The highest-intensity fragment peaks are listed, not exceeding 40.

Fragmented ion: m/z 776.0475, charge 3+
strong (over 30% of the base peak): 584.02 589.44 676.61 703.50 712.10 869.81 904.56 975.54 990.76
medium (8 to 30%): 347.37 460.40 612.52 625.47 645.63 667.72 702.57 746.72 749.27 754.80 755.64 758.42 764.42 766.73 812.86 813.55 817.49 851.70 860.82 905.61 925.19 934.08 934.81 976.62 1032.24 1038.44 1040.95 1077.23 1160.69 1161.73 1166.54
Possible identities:
#1 VM(ox)IHQPMGGAQGQASDIEITAR 75%
#2 VMIHQPM(ox)GGAQGQASDIEITAR 20%
Source protein: ATP-dependent Clp protease proteolytic subunit (clpP, Q8A129) | Neutral mass: 2325.121 Da
Matched peaks (first sequence):
347.37 → y3
460.40 → y4
584.02 → b11++
589.44 → y5
612.52 → b12++
625.47 → b5
676.61 → b13++
702.57 → y6
712.10 → b14++
755.64 → b15++
812.86 → b16++
817.49 → y7
851.70 → y17++
869.81 → b17++
904.56 → y8
905.61 → y8 isotope
925.19 → b18-H2O++
934.08 → b18++
975.54 → y9
976.62 → y9 isotope
990.76 → b19++
1038.44 → b10
1040.95 → y20++ or b20++
1160.69 → y11
1161.73 → y11 isotope
1166.54 → b11

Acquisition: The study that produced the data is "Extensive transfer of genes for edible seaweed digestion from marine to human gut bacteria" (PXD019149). Source species: Bacteroides thetaiotaomicron. Experimental condition: strain: 3731. Protein cleavage by trypsin. Instrument and fragmentation method: LTQ Orbitrap Classic, CID. The fragment scans are low resolution (about ±0.5 m/z).